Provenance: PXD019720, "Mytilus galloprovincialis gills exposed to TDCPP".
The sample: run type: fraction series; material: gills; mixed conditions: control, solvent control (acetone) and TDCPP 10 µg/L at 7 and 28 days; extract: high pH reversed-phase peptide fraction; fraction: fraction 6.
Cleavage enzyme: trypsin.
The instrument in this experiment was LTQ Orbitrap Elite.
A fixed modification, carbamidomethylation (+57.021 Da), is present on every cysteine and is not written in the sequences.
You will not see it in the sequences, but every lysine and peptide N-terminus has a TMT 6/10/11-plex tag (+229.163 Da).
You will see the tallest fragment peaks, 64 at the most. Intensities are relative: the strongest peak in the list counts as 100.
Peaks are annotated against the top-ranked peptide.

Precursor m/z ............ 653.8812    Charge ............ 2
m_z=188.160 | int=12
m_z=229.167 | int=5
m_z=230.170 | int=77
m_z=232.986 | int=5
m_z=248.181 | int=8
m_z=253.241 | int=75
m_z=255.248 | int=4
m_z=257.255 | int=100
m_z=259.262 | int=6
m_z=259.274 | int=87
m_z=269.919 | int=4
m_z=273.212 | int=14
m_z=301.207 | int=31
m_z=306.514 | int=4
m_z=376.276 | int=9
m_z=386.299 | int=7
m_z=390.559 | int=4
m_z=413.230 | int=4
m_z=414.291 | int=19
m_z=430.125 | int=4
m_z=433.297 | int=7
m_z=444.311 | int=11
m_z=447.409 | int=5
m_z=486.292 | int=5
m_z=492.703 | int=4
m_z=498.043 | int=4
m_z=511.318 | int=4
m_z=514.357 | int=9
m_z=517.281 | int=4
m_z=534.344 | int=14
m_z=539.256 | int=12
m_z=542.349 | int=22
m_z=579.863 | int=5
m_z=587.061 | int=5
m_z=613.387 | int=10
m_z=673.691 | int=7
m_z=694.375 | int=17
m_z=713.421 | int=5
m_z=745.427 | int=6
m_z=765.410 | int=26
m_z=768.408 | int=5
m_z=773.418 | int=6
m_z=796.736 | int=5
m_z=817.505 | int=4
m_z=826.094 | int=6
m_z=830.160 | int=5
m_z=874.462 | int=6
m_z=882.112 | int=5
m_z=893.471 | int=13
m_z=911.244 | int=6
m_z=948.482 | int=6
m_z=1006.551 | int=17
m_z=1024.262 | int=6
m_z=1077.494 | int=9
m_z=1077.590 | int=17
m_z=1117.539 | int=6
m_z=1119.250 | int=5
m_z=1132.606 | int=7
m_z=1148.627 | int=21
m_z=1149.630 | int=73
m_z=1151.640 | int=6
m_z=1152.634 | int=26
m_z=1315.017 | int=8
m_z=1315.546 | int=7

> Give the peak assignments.
cleaved tag 230.170, b1 301.207, y5 765.410, b3 542.349, b2 414.291, y4 694.375, y7 1006.551, a1 273.212, y3 534.344, y6 893.471, b4 613.387, y1 376.276, a3 514.357, y2 433.297, a2 386.299, b5 773.418, b6 874.462, a5 745.427

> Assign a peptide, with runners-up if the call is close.
1) AIQACTGK - very high, 99%

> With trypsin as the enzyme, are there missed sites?
There are none.

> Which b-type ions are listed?
b1, b2, b3, b4, b5 and b6.

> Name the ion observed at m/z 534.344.
The m/z 534.344 peak is y3, meaning the last 3 residues (TGK), charge 1+.

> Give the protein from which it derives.
Xylulokinase (MGAL_10B013952, A0A8B6FPX2), residues 197 to 204.